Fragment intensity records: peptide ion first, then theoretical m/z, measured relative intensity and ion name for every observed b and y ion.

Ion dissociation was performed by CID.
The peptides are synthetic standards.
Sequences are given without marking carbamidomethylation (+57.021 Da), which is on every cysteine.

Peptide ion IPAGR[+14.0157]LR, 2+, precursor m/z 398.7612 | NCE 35
175.119  7 (y1)
211.144  3 (b2)
258.174  2 (y4^2)
282.181  3 (b3)
288.203  2 (y2)
293.693  7 (y5^2)
311.705  1 (b6^2)
342.219  100 (y6^2)
509.319  3 (b5)
515.341  3 (y4)
586.378  7 (y5)
622.404  6 (b6)
683.431  5 (y6)

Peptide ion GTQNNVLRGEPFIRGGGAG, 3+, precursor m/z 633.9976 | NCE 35
287.135  2 (b3)
318.141  2 (y5)
367.701  1 (y8^2)
401.178  2 (b4)
416.227  64 (y9^2)
442.241  5 (b8^2)
470.752  3 (b9^2)
474.242  7 (y6)
480.749  3 (y10^2)
509.259  5 (y11^2)
515.221  4 (b5)
535.273  56 (b10^2)
583.799  8 (b11^2)
587.326  38 (y7)
614.289  12 (b6)
643.852  16 (y13^2)
657.333  5 (b12^2)
693.386  10 (y14^2)
713.875  4 (b13^2)
727.373  3 (b7)
734.394  11 (y8)
750.408  15 (y15^2)
791.926  14 (b14^2)
807.429  43 (y16^2)
820.437  5 (b15^2)
831.447  100 (y9)
848.948  6 (b16^2)
871.458  12 (y17^2)
877.458  8 (b17^2)
883.474  6 (b8)
912.977  4 (b18^2)
921.982  1 (y18^2)
940.496  2 (b9)
1017.511  5 (y11)
1069.538  26 (b10)

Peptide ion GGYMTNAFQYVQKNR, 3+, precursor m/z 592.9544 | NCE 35
278.114  11 (b3)
404.227  1 (y6^2)
409.154  5 (b4)
468.257  2 (y7^2)
510.202  5 (b5)
541.791  14 (y8^2)
545.315  1 (y4)
577.309  4 (y9^2)
634.331  21 (y10^2)
644.384  1 (y5)
684.855  62 (y11^2)
695.282  2 (b7)
750.375  100 (y12^2)
831.906  13 (y13^2)
842.350  1 (b8)

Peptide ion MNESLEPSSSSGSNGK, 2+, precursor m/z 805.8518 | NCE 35
375.133  3 (b3)
462.231  3 (y5)
549.263  2 (y6)
575.249  5 (b5)
636.295  3 (y7)
683.310  2 (y14^2)
704.292  21 (b6)
723.327  3 (y8)
888.377  1 (b8)
907.412  100 (y10)
1036.454  28 (y11)
1062.441  1 (b10)
1149.473  7 (b11)
1236.570  8 (y13)
1365.613  2 (y14)

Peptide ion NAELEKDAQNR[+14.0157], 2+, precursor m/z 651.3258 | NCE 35
186.087  5 (b2)
189.135  2 (y1)
303.178  8 (y2)
315.130  42 (b3)
373.201  6 (y6^2)
428.214  21 (b4)
431.236  15 (y3)
437.723  5 (y7^2)
494.265  39 (y8^2)
500.241  1 (b9^2)
502.273  84 (y4)
557.257  20 (b5)
558.786  53 (y9^2)
594.304  33 (y10^2)
617.300  100 (y5)
685.352  4 (b6)
745.395  90 (y6)
800.378  48 (b7)
871.416  7 (b8)
874.438  82 (y7)
987.522  58 (y8)
999.474  7 (b9)
1113.517  7 (b10)
1116.564  12 (y9)

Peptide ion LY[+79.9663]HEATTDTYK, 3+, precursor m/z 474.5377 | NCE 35
147.113  11 (y1)
247.594  5 (b3^2)
310.176  7 (y2)
312.115  20 (b4^2)
314.153  10 (y5^2)
347.633  100 (b5^2)
357.121  7 (b2)
364.677  17 (y6^2)
398.157  25 (b6^2)
400.195  4 (y7^2)
411.224  55 (y3)
448.681  6 (b7^2)
464.717  51 (y8^2)
494.180  42 (b3)
506.195  35 (b8^2)
526.251  45 (y4)
533.246  7 (y9^2)
556.718  9 (b9^2)
623.223  18 (b4)
627.298  79 (y5)
638.250  5 (b10^2)
654.761  65 (y10^2)
694.260  28 (b5)
728.346  87 (y6)
795.307  7 (b6)
799.383  11 (y7)
928.426  1 (y8)
1011.382  1 (b8)
1112.430  2 (b9)

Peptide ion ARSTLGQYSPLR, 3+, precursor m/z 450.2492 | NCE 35
175.119  7 (y1)
193.132  5 (y3^2)
228.146  1 (b2)
236.648  8 (y4^2)
265.158  1 (b5^2)
288.203  3 (y2)
293.669  5 (b6^2)
315.178  1 (b3)
318.179  33 (y5^2)
357.698  62 (b7^2)
382.208  17 (y6^2)
385.256  49 (y3)
410.719  13 (y7^2)
439.230  100 (b8^2)
467.261  2 (y8^2)
472.288  78 (y4)
482.746  50 (b9^2)
529.309  24 (b5)
531.272  2 (b10^2)
561.301  3 (y10^2)
586.331  14 (b6)
587.814  5 (b11^2)
635.351  70 (y5)
714.389  30 (b7)
820.431  1 (y7)
877.453  7 (b8)

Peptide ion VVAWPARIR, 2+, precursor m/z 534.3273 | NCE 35
175.119  22 (y1)
199.144  21 (b2)
258.174  10 (y4^2)
270.181  18 (b3)
288.203  11 (y2)
306.701  23 (y5^2)
390.729  4 (b7^2)
399.740  35 (y6^2)
435.259  59 (y7^2)
444.304  99 (y3)
447.271  4 (b8^2)
456.261  22 (b4)
484.793  23 (y8^2)
515.341  85 (y4)
553.313  5 (b5)
612.394  100 (y5)
624.350  4 (b6)
780.452  20 (b7)
798.473  13 (y6)
869.510  24 (y7)
893.536  23 (b8)

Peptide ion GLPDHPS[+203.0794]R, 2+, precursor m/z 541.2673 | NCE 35
350.175  9 (y4^2)
456.215  100 (y6^2)
520.251  7 (b5)
562.283  11 (y3)
699.342  5 (y4)
814.369  2 (y5)
911.422  6 (y6)

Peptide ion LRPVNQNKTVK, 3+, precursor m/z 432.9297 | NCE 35
147.113  25 (y1)
184.126  21 (b3^2)
233.660  4 (b4^2)
246.181  8 (y2)
270.192  86 (b2)
290.682  12 (b5^2)
295.187  4 (y5^2)
347.229  21 (y3)
354.711  6 (b6^2)
359.216  7 (y6^2)
367.245  11 (b3)
411.733  12 (b7^2)
416.238  34 (y7^2)
466.314  100 (b4)
475.324  18 (y4)
514.298  13 (y9^2)
526.304  33 (b9^2)
575.838  63 (b10^2)
580.357  33 (b5)
589.367  34 (y5)
592.349  2 (y10^2)
708.415  8 (b6)
717.425  15 (y6)
822.458  8 (b7)
831.468  11 (y7)
950.553  3 (b8)

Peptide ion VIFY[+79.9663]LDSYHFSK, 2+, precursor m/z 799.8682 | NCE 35
234.145  1 (y2)
360.228  4 (b3)
381.213  9 (y3)
518.272  13 (y4)
603.258  17 (b4)
620.258  9 (y9^2)
681.336  9 (y5)
683.299  1 (b10^2)
693.792  100 (y10^2)
716.342  9 (b5)
726.815  1 (b11^2)
750.334  23 (y11^2)
768.367  32 (y6)
831.369  12 (b6)
883.394  35 (y7)
918.401  3 (b7)
996.479  36 (y8)
1081.464  4 (b8)
1218.523  11 (b9)
1239.508  20 (y9)
1365.592  9 (b10)
1386.577  37 (y10)
1452.624  4 (b11)

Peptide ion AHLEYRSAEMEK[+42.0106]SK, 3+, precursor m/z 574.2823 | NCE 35
209.103  17 (b2)
322.187  7 (b3)
385.701  1 (b6^2)
404.250  3 (y3)
432.710  1 (y7^2)
451.230  6 (b4)
464.735  2 (b8^2)
529.257  4 (b9^2)
533.293  2 (y4)
554.277  4 (y9^2)
594.777  1 (b10^2)
635.808  26 (y10^2)
659.298  2 (b11^2)
664.333  3 (y5)
700.330  26 (y11^2)
744.351  3 (b12^2)
756.872  100 (y12^2)
787.867  2 (b13^2)
793.376  2 (y6)
825.401  1 (y13^2)
951.445  1 (y8)

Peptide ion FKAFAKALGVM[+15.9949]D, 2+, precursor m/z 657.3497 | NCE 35
276.171  31 (b2)
281.080  27 (y2)
347.208  12 (b3)
375.197  7 (y7^2)
380.149  4 (y3)
382.726  1 (b7^2)
410.715  1 (y8^2)
437.170  16 (y4)
439.268  2 (b8^2)
467.779  3 (b9^2)
484.250  5 (y9^2)
494.276  16 (b4)
517.313  11 (b10^2)
519.768  2 (y10^2)
550.254  12 (y5)
565.313  17 (b5)
583.816  19 (y11^2)
590.831  75 (b11^2)
621.291  22 (y6)
693.408  13 (b6)
749.386  21 (y7)
764.445  12 (b7)
820.423  32 (y8)
877.529  47 (b8)
934.551  8 (b9)
967.492  39 (y9)
1033.619  36 (b10)
1038.529  100 (y10)